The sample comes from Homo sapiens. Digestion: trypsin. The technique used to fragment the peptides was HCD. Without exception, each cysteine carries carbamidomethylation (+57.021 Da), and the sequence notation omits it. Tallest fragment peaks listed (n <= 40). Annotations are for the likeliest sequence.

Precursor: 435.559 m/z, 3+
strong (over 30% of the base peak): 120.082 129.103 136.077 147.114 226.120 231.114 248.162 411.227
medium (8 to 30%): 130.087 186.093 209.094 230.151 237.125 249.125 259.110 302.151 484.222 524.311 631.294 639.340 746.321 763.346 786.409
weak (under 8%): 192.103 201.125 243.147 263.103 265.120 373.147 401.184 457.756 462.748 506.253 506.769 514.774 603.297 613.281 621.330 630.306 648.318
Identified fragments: 147.114 y1 +K, 248.162 y2 +T, 411.227 y3 +Y, 524.311 y4 +L, 639.340 y5 +D, 786.409 y6 +F, 457.756 y7^2+ +K, 514.774 y8^2+ +N, 129.103 y1-18, 130.087 y1-17, 230.151 y2-18, 621.330 y5-18, 259.110 b2-18, 648.318 b5-18, 763.346 b6-18, 249.125 a2, 237.125 internal YT-28, 243.147 internal NK, 263.103 internal FD, 265.120 internal YT, 120.082 imm(F), 136.077 imm(Y)
Proposed sequence: EFNKFDLYTK [almost certain, 99%]
Modified residues: none; Monoisotopic mass: 1303.6449 Da; Protein's organism: Homo sapiens; Residues the ladder does not order: E1-F2